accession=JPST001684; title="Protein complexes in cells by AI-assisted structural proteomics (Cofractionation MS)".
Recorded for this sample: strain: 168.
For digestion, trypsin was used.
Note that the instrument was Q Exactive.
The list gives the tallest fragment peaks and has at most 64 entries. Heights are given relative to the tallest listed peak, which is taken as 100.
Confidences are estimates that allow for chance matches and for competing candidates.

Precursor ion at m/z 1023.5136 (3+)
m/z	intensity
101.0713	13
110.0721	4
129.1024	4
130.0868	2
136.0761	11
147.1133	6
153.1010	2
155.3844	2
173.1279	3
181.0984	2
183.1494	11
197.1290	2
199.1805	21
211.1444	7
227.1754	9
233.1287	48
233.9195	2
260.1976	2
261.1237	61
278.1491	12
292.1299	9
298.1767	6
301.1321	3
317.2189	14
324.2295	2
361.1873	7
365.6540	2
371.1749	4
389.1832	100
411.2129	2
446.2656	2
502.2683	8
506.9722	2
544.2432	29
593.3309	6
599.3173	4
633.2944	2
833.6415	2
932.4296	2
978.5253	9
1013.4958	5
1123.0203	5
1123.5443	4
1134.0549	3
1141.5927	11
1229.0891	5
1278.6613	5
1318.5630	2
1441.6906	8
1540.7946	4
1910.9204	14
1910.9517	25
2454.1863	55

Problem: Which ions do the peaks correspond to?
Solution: y1+ (147.1133) | y2+ (260.1976) | y3+ (317.2189) | y4+ (446.2656) | y5+ (593.3309) | y9+ (978.5253) | y10+ (1141.5927) | y11+ (1278.6613) | y13+ (1540.7946) | y17+ (1910.9517) | y18++ (1013.4958) | y22+ (2454.1863) | b2+ (227.1754) | b3+ (324.2295) | y1-H2O+ (129.1024) | y1-NH3+ (130.0868) | b17-NH3+ (1910.9204) | a2+ (199.1805) | internal-PLS (298.1767) | internal-PAAM (371.1749) | internal-PYQ (389.1832) | internal-IPYQ (502.2683) | internal-PLSMD (544.2432) | internal-PYQPL (599.3173) | immonium Q (101.0713) | immonium H (110.0721) | immonium Y (136.0761)

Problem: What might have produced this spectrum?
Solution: IIPYQPLSMDPAAMVYHYGQTVFEGLK - 0.99

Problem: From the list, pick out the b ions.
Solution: b2 and b3.